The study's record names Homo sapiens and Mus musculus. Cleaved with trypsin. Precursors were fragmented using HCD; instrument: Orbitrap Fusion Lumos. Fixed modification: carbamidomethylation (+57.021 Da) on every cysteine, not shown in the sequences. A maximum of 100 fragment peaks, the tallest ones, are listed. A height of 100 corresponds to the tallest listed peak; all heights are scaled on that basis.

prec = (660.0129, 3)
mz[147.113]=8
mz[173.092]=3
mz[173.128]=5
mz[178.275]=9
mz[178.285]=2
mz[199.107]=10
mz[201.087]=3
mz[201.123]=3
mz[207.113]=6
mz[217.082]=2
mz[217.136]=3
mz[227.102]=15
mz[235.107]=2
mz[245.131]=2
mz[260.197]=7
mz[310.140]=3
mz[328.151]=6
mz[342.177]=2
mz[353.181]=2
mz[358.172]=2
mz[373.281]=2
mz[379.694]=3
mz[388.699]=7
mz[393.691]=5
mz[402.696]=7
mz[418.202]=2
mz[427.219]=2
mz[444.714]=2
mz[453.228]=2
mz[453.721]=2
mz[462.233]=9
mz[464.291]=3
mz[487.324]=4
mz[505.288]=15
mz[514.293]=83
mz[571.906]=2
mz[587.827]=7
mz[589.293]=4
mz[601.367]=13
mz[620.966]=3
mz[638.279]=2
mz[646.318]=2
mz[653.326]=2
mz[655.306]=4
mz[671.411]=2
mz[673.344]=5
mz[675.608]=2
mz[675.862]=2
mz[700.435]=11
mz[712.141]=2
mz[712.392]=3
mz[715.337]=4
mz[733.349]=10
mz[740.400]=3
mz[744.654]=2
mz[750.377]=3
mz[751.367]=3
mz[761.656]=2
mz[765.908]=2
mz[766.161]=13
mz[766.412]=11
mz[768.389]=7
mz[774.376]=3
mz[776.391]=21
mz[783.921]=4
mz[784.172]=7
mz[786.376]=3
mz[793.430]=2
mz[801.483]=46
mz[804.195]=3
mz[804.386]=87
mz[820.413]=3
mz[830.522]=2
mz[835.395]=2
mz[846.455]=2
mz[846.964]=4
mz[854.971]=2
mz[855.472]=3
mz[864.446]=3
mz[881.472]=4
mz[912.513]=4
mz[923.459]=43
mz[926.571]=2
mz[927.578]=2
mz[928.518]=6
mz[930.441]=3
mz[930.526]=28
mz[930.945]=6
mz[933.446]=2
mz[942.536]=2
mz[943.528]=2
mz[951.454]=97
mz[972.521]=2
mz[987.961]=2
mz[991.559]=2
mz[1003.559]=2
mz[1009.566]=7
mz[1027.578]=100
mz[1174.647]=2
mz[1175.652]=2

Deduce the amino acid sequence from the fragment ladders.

For the precursor at m/z 660.0129 in charge state 3+, the neutral mass is 1977.017 Da.

Here is the y series, read from the C-terminus and starting from water plus a proton (19.018):
y1 147.113: +128.095 = K
y2 260.197: +113.084 = L/I
y3 373.281: +113.084 = L/I
y4 487.324: +114.043 = N
y5 601.367: +114.043 = N
y6 700.435: +99.068 = V
y7 801.483: +101.048 = T
y8 930.526: +129.043 = E
y9 1027.578: +97.052 = P
y10 1174.647: +147.069 = F
The whole peptide (MH+) lies 803.38 above the last y ion, matching a gap of unknown composition

b series from the N-terminal end, starting value H+ (1.007):
b? 589.293: +588.286 = a gap of unknown composition
b? 646.318: +57.025 = G
b? 733.349: +87.031 = S
b? 804.386: +71.037 = A
b? 951.454: +147.068 = F

Together the steps give [588.286]GSAFPETVNNLLK, with each open stretch written as its mass. Any L could be I.

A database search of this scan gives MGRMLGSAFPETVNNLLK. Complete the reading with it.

MGRML accounts for the 588.286 gap (calc. 588.288).
The whole peptide comes to 1977.018 Da, against 1977.017 measured.

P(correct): 0.99
Assignments: 147.11 [y1], 260.20 [y2], 373.28 [y3], 487.32 [y4], 601.37 [y5], 700.44 [y6], 801.48 [y7], 930.53 [y8], 1027.58 [y9], 514.29 [y9++], 1174.65 [y10], 587.83 [y10++], 589.29 [b5], 646.32 [b6], 733.35 [b7], 804.39 [b8], 402.70 [b8++], 951.45 [b9], 912.51 [y8-H2O], 1009.57 [y9-H2O], 505.29 [y9-H2O++], 715.34 [b7-H2O], 358.17 [b7-H2O++], 786.38 [b8-H2O], 393.69 [b8-H2O++], 933.45 [b9-H2O], 776.39 [a8], 923.46 [a9], 173.13 [int. TV-CO], 199.11 [int. PE-CO], 201.12 [int. TV], 217.14 [int. ML-CO], 227.10 [int. PE], 245.13 [int. ML], 310.14 [int. PET-H2O], 328.15 [int. PET], 342.18 [int. NNL], 427.22 [int. PETV], 655.31 [int. PETVNN], 1175.65 [y10 M+1]